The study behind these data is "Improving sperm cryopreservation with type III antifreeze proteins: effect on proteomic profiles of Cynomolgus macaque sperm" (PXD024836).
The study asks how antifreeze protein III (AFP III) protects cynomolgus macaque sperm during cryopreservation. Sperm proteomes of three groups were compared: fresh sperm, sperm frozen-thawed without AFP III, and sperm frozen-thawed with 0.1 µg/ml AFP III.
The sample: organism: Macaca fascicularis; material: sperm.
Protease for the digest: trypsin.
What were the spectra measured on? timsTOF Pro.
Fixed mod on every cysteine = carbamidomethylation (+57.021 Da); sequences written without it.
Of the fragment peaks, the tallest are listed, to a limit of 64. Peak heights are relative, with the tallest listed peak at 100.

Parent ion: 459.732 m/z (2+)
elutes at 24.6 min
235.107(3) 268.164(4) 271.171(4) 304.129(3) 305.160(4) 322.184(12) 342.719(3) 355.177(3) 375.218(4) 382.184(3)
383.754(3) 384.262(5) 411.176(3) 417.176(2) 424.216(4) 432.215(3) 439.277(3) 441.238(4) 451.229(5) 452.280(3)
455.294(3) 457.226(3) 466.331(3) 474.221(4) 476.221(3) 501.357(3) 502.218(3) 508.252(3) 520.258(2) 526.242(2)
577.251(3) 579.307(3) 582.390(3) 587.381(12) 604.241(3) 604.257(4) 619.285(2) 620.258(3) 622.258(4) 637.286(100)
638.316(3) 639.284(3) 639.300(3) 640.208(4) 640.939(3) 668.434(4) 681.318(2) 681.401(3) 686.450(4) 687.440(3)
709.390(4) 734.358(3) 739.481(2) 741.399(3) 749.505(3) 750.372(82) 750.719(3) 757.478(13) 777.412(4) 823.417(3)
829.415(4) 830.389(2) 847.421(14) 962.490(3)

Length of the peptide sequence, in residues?
Residues: 8.

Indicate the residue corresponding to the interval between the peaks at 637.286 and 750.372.
The difference is 113.086, which corresponds to leucine or isoleucine (L/I), residue mass 113.084.

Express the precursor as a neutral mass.
917.449 Da, where the mass equals 2 times (m/z − 1.00728).

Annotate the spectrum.
268.164,int PLG
305.160,y2-NH3
322.184,y2
424.216,y7++
451.229,y3
526.242,int PLGEE
619.285,y5-H2O
620.258,y5-NH3
637.286,y5
750.372,y6
829.415,y7-H2O
830.389,y7-NH3
847.421,y7

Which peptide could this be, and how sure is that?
{"APLGEEFR": "firm"}

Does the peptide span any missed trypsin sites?
No missed cleavages.

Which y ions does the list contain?
y2, y3, y5, y6 and y7.